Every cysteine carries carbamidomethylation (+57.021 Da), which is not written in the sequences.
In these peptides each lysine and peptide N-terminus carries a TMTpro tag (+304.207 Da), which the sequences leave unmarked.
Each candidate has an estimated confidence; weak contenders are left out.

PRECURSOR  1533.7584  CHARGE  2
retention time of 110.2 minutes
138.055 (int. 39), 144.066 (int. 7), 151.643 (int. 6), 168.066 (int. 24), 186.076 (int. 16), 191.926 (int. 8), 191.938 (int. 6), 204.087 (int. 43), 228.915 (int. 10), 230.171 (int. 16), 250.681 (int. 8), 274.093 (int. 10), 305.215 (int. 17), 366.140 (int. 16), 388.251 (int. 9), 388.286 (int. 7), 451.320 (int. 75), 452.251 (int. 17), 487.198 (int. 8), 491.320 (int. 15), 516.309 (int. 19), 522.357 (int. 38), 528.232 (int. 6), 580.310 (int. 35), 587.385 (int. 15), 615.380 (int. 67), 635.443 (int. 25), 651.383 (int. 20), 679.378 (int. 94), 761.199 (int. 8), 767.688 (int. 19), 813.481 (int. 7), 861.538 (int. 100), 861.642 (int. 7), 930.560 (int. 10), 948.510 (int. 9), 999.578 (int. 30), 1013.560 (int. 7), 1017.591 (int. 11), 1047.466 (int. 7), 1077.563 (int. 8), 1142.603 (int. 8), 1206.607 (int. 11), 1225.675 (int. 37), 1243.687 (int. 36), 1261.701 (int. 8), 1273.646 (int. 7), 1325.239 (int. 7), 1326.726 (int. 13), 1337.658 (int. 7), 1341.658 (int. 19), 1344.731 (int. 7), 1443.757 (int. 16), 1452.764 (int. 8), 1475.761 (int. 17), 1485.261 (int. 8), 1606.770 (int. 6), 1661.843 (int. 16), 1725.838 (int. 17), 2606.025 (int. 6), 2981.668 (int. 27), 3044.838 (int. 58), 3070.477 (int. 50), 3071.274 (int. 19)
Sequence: M(ox)QVPTAEEMSSLTPESS(ph)PELAK
Match confidence: 95%
Modifications: oxidation on M1 and phosphorylation on S17
Molecular formula: C115[13C]14H215N26[15N]4O48PS2
Calculated monoisotopic mass: 3065.4835 Da
Share of listed intensity explained: 53%
Organism: Mus musculus
Measured neutral mass: 3065.502 Da
Order not fixed by the main ion series: P4-A6, M9-T13, P14-S17, P18-E19
Peak identities: y1 at 451.320; y2 at 522.357; y3 at 635.443; y5 at 861.538; y9 at 1341.658; b1 at 452.251; b2 at 580.310; b3 at 679.378; b6 at 948.510; b7 at 1077.563; b8 at 1206.607; b13 at 1725.838; y6-H3PO4 at 930.560; y7-H3PO4 at 1017.591; y9-H3PO4 at 1243.687; y10-H3PO4 at 1344.731; b2-CH4SO at 516.309; b3-CH4SO at 615.380; b5-CH4SO at 813.481; b7-CH4SO at 1013.560; b8-CH4SO at 1142.603; b9-CH4SO at 1273.646; b12-H2O at 1606.770; b13-CH4SO at 1661.843; a3 at 651.383; internal PTAEE at 528.232; tag ion at 305.215

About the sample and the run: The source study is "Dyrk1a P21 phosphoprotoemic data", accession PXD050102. The origin of the sample is Mus musculus. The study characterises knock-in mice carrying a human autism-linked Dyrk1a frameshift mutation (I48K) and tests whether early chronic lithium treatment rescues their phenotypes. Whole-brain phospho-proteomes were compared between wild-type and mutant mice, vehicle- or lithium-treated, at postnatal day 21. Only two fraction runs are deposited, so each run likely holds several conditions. Whole brains snap-frozen, trypsin-digested, fractionated by solid-phase extraction; phosphopeptides enriched by site-specific antibody immunoaffinity (protein A beads); LC-MS/MS on Orbitrap Fusion. Sample details: material: whole brain; time: postnatal day 21; extract: phosphopeptide immunoaffinity enrichment. The digesting enzyme was trypsin. The instrument was Orbitrap Fusion, and the fragmentation method was HCD.